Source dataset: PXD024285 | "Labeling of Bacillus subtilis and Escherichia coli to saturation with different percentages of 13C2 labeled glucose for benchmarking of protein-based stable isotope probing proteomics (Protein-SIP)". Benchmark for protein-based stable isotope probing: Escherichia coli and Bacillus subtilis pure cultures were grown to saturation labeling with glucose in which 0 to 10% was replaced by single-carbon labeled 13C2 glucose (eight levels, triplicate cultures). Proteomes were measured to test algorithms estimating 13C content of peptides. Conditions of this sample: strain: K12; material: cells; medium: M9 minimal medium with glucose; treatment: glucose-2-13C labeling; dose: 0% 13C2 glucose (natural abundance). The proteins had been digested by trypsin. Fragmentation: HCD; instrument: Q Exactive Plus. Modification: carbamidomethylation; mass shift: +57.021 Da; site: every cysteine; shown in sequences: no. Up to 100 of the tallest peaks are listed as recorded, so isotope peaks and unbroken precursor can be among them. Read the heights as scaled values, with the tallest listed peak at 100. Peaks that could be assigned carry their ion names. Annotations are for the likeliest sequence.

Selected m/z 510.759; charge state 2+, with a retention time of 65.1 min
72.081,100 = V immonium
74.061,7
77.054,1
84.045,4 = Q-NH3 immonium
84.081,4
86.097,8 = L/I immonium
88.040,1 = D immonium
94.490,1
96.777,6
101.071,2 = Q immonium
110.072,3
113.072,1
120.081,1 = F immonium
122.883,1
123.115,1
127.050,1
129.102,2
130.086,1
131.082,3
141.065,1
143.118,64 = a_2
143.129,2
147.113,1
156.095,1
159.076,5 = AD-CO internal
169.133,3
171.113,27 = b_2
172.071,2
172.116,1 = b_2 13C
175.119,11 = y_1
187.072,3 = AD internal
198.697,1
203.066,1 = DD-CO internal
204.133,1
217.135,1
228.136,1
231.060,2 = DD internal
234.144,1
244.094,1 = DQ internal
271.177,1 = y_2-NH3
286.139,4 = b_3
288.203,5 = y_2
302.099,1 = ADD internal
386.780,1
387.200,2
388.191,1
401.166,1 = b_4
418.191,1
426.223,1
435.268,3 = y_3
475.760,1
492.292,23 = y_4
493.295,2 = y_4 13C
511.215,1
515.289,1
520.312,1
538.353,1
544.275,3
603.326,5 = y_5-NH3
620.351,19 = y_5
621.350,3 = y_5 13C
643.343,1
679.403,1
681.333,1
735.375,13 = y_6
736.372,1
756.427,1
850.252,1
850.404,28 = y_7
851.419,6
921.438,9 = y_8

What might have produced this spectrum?
#1 VADDQGFLR (secure, 99%)

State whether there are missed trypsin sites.
Count: 0.